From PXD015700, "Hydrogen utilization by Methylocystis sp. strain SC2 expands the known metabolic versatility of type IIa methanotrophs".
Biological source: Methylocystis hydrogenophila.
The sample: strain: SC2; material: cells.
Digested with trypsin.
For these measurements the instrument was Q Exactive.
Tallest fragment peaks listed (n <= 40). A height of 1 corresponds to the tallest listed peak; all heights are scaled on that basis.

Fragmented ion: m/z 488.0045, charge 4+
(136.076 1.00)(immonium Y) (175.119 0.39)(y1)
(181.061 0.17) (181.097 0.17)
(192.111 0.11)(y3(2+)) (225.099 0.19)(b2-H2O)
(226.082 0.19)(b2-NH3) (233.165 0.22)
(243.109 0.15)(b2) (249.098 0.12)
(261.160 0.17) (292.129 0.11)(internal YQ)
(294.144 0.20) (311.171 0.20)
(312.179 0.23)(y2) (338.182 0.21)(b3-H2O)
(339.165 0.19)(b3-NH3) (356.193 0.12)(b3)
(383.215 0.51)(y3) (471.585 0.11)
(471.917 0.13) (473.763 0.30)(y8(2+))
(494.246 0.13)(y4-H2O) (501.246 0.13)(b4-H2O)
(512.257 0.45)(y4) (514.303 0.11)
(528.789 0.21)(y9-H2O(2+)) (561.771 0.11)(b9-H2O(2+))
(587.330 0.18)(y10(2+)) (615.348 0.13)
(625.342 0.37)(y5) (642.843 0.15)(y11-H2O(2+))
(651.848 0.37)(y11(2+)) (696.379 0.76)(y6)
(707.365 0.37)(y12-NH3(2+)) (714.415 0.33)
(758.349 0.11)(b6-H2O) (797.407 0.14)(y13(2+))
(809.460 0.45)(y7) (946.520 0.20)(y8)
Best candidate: QNIYQEVQHLALEAHR
ID confidence: near certain
Mods: none | Precursor error: -1.3 ppm | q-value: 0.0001 | Protein match: D-alanine--D-alanine ligase (ddl, A0A3G8M4P1) | Observed mass: 1947.989 Da